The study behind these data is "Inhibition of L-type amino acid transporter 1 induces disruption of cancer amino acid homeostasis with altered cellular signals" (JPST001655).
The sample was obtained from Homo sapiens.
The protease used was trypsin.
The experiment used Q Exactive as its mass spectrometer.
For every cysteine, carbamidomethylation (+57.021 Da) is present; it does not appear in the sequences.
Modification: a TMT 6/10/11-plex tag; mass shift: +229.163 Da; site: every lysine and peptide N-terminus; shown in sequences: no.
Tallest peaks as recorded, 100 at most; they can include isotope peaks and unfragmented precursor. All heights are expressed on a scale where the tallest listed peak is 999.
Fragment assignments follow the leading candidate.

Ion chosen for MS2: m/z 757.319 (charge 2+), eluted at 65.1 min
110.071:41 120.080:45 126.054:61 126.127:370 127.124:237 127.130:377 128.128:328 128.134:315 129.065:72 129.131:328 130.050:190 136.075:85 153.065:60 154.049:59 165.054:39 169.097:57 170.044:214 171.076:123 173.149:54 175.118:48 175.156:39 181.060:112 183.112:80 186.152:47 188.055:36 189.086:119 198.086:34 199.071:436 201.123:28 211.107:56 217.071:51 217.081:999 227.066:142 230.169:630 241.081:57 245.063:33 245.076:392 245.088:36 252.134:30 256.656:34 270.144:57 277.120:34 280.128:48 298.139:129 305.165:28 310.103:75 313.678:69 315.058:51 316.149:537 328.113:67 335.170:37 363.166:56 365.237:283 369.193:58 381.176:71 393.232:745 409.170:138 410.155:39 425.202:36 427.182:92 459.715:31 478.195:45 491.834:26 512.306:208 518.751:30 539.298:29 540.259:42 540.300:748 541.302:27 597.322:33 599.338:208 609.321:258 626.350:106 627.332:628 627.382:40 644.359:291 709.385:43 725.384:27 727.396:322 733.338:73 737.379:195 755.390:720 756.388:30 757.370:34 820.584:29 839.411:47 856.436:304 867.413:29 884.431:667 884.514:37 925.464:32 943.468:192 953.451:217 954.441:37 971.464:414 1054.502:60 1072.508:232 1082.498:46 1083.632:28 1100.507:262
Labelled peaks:
315.058	y2
393.232	b1
540.300	b2
627.332	b3
755.390	b4
884.431	b5
971.464	b6
1100.507	b7
130.050	y1-H2O
217.081	y2-H3PO4
316.149	y3-H3PO4
609.321	b3-H2O
737.379	b4-H2O
867.413	b5-NH3
953.451	b6-H2O
954.441	b6-NH3
1082.498	b7-H2O
365.237	a1
512.306	a2
599.338	a3
727.396	a4
856.436	a5
943.468	a6
1072.508	a7
363.166	internal FSQ
120.080	F immonium
136.075	Y immonium
230.169	cleaved tag
126.127	tag reporter
127.124	tag reporter
127.130	tag reporter
128.128	tag reporter
128.134	tag reporter
129.131	tag reporter
541.302	b2 13C
756.388	b4 13C
Sequences that fit:
  YFSQESEVS(ph)E: 0.99
Monoisotopic mass: 1512.6224 Da | Share of listed intensity explained: 71% | From protein: Keratin, type II cytoskeletal 80 (KRT80, Q6KB66) | Organism: Homo sapiens | Residues the ladder does not order: S9-E10